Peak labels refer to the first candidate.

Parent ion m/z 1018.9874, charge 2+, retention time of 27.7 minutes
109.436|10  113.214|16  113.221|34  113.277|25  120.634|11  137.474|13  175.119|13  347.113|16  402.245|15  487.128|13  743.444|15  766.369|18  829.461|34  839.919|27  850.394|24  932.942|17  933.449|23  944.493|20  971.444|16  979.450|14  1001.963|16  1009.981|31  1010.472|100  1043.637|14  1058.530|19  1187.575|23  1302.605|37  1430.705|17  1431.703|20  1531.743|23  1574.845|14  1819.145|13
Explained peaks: y1+ (175.119) | y3+ (402.245) | y6+ (829.461) | y7+ (944.493) | y8+ (1058.530) | y9+ (1187.575) | y10+ (1302.605) | y11+ (1430.705) | y12+ (1531.743) | y12++ (766.369) | y13++ (839.919) | y15++ (932.942) | b8+ (850.394) | b9+ (979.450) | parent-H2O++ (1009.981) | parent-NH3++ (1010.472) | y15++ isotope (933.449) | y11+ isotope (1431.703)
Ranking:
1. ATGEFTKDENDANK[GG]LNR (confident, 99%)
Modified residues: a diglycine remnant of ubiquitin on K14
Precursor mass error: +2.1 ppm
Matched intensity: 68%
Residues the ladder does not order: A1-T2, G3-E4, A12-K14, L15-N16

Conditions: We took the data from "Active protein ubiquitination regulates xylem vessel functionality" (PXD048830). The sample under study is from Arabidopsis thaliana. Urea lysis, filter-aided trypsin digestion, K-ε-GG immunoaffinity enrichment of ubiquitinated peptides, label-free; EASY-nLC 1200 C18 115 min gradient, Q Exactive Plus, data-dependent TOP15. Proteins were cut into peptides with trypsin. Mass spectrometer Q Exactive Plus, fragmentation HCD.